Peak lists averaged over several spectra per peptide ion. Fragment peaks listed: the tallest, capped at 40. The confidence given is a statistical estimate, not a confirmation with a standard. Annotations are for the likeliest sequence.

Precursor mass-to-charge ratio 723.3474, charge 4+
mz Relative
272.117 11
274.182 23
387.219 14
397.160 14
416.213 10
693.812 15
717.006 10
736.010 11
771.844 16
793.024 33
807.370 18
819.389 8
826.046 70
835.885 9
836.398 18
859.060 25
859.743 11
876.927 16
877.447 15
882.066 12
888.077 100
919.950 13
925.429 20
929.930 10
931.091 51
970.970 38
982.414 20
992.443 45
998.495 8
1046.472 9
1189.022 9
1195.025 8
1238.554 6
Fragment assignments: 272.12 = int VGD; 274.18 = y2+; 771.84 = y13++; 793.02 = y20+++; 826.05 = y21+++; 859.06 = y22+++; 888.08 = y23+++; 931.09 = y24+++; 982.41 = y16++; 992.44 = y8+; 1046.47 = y17++; 1189.02 = y20++; 1238.55 = y21++
Suggested sequence: VESVVGDLKEEYGEQHVWGTVC[Carbamidomethyl]DVR
Posterior probability: 90%
Intensity explained: 60%

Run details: The origin of the sample is Zea mays. Spectra were acquired by CID fragmentation.